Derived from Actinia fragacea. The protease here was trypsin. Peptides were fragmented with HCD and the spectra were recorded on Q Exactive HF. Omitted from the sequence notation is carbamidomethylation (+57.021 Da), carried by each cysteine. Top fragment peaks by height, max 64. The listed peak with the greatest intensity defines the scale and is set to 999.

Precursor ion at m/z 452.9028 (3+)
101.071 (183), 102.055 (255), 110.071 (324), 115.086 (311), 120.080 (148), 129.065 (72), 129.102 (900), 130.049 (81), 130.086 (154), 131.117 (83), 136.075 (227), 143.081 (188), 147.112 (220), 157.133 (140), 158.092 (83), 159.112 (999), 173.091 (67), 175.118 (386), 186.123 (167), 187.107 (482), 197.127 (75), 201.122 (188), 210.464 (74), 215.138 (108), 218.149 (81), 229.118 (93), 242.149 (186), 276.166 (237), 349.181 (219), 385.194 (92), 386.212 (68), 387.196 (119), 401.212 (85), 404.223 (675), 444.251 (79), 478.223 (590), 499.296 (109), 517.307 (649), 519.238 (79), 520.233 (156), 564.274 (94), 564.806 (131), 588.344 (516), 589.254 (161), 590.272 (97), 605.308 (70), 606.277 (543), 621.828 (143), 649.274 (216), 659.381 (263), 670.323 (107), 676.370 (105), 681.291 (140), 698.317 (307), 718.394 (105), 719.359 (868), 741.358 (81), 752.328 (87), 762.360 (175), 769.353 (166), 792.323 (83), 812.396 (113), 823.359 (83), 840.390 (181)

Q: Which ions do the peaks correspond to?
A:
404.223 y3
517.307 y4
588.344 y5
175.118 y1
698.317 b6
659.381 y6
102.055 imm(E)
276.166 y2
101.071 imm(Q)
840.390 b8
769.353 b7
621.828 y11^2+
681.291 b6-NH3
564.806 y10^2+
387.196 y3-NH3
812.396 a8
499.296 y4-H2O
670.323 a6
385.194 b3
752.328 b7-NH3
158.092 y1-NH3
823.359 b8-NH3
741.358 a7
386.212 y3-H2O

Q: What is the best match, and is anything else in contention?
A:
1) NNRPSEAALQTR, 0.99

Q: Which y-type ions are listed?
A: y1, y2, y3, y4, y5, y6, y10 and y11.

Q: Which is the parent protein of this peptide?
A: Clathrin heavy chain (LOC116303332, A0A6P8IR16, Actinia tenebrosa), residues 573 to 584.

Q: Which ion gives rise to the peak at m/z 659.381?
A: The signal at m/z 659.381 corresponds to y6, namely the last 6 residues (AALQTR), charge 1+.